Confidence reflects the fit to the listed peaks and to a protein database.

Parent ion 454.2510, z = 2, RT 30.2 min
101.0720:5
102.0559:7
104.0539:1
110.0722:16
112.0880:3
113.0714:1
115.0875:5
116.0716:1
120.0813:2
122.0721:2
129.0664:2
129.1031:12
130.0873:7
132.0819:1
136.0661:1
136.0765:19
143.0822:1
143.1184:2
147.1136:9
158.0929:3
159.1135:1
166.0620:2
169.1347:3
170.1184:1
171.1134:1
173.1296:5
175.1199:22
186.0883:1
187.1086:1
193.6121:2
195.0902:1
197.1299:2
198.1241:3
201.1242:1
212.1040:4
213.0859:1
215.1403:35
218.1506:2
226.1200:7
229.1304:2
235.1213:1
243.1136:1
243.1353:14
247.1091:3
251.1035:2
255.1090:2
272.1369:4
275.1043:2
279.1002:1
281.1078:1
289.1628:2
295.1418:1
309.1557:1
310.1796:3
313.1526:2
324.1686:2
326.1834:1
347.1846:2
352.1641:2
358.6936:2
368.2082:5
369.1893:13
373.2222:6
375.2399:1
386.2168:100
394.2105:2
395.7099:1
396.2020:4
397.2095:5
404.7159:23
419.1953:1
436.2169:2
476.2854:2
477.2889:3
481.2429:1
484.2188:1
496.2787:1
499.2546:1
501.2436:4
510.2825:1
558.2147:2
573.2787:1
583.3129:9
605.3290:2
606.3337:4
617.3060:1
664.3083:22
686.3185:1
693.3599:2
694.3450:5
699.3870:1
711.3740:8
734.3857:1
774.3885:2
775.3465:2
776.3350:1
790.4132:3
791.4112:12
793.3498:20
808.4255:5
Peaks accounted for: y1+ (147.1136) | y2+ (310.1796) | y3+ (397.2095) | y4+ (496.2787) | y5+ (583.3129) | y6+ (711.3740) | y7+ (808.4255) | y7++ (404.7159) | b2+ (197.1299) | y1-H2O+ (129.1031) | y1-NH3+ (130.0873) | y6-H2O+ (693.3599) | y6-NH3+ (694.3450) | y6-H2O++ (347.1846) | y7-H2O+ (790.4132) | y7-H2O++ (395.7099) | y7-NH3++ (396.2020) | b4-H2O+ (394.2105) | a2+ (169.1347) | int. PQS-H2O (295.1418) | int. PQS (313.1526) | int. PQSVS (499.2546) | imm. Q (101.0720) | imm. Y (136.0765)
Best hit: VPQSVSYK 0.99
Modifications: none
Share of listed intensity explained: 25%
Protein: Acylglycerol lipase (CAALFM_C109980CA, A0A1D8PEQ8)
Protein positions: 33-40
Order not shown by the fragments: none

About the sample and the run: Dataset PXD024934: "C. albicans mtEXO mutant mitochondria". The sample derives from Candida albicans. The protein sample was treated with trypsin for digestion. Data were collected with HCD fragmentation on LTQ Orbitrap Elite.